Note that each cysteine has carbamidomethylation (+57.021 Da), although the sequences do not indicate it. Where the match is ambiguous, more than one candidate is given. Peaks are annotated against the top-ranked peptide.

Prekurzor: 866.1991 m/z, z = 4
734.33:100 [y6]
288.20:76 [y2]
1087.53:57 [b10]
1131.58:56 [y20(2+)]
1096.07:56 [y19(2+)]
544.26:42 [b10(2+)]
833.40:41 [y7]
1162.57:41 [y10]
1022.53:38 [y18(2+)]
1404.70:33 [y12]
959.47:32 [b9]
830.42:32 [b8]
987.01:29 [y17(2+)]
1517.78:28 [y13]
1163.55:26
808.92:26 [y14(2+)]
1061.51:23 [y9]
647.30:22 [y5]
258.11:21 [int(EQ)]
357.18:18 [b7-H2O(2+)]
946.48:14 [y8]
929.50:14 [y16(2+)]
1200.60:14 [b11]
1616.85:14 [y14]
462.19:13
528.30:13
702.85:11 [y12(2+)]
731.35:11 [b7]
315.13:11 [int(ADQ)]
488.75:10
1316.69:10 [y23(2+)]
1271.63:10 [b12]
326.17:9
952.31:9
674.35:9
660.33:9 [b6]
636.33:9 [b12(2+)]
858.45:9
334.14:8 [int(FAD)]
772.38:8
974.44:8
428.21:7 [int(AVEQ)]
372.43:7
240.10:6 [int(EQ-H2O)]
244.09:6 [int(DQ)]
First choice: LSDSKEAVEQIAFADQIVLNKTDLVSEDDLR, 99%
Mods: none
Formula: C149H245N39O55
Calculated monoisotopic mass: 3460.7573 Da
Mass error: +2.9 ppm
Matched intensity: 89%
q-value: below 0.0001
Protein: Low-affinity zinc transport protein (CCNA_00323, A0A0H3C3B1)
Protein positions: 142-172
Order taken from the database: L1-E6, Q16-I17, N20-K21, E27-D29, L30-R31

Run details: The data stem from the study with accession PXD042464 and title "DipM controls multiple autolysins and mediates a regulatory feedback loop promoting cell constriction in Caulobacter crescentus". The sample is from Caulobacter vibrioides. The study maps protein interaction partners of the cell-division regulator DipM and its autolysin targets in Caulobacter crescentus by crosslinking co-immunoprecipitation and mass spectrometry. These runs belong to the SdpA-FLAG bait experiment, in which the FLAG-tagged lytic transglycosylase SdpA is compared with an untagged SdpA control strain. The sample: strain: NA1000 derivative; material: cells; extract: anti-FLAG co-immunoprecipitation after formaldehyde crosslinking. Enzymatic digestion was performed using trypsin. How were the spectra acquired? On Q Exactive Plus, using HCD.